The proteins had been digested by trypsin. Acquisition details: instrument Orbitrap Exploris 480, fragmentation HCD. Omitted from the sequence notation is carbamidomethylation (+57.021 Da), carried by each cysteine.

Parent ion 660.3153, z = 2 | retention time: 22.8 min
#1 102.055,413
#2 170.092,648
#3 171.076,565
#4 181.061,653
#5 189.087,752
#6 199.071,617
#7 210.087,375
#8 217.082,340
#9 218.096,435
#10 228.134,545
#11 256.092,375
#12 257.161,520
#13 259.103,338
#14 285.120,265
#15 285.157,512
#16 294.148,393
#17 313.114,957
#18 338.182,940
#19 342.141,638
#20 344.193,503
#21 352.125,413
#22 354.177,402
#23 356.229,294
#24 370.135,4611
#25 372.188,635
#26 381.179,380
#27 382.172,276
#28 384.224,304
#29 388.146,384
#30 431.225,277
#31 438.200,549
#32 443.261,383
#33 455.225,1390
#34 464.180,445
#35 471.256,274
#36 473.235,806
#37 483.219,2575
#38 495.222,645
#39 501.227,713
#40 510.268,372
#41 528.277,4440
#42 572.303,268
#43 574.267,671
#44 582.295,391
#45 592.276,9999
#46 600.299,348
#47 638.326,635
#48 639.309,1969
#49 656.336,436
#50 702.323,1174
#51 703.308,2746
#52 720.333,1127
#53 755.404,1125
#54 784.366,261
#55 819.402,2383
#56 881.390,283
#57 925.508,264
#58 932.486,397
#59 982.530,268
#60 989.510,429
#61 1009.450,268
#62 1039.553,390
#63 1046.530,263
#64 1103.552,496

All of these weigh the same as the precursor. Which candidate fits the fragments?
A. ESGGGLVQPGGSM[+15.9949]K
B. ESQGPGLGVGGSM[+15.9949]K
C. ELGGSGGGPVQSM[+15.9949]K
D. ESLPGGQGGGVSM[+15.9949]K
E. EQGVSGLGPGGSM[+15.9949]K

A
Number of matched b and y ions: 15 for A, 6 for B, 4 for C, 4 for D and 7 for E.

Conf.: 99%
Ions assigned: 294.15 y2 +M[+15.9949]K, 381.18 y3 +S, 438.20 y4 +G, 495.22 y5 +G, 592.28 y6 +P, 720.33 y7 +Q, 819.40 y8 +V, 932.49 y9 +L, 989.51 y10 +G, 1046.53 y11 +G, 1103.55 y12 +G, 217.08 b2 +ES, 388.15 b5 +GGG, 501.23 b6 +L, 600.30 b7 +V, 431.23 y5-CH4SO, 528.28 y6-CH4SO, 574.27 y6-H2O, 656.34 y7-CH4SO, 702.32 y7-H2O, 703.31 y7-NH3, 755.40 y8-CH4SO, 925.51 y10-CH4SO, 982.53 y11-CH4SO, 1039.55 y12-CH4SO, 199.07 b2-H2O, 256.09 b3-H2O, 313.11 b4-H2O, 370.14 b5-H2O, 483.22 b6-H2O, 1009.45 b12-NH3, 102.06 a1, 189.09 a2, 473.24 a6, 572.30 a7, 228.13 int VQ, 259.10 int SGGG, 285.16 int GGGL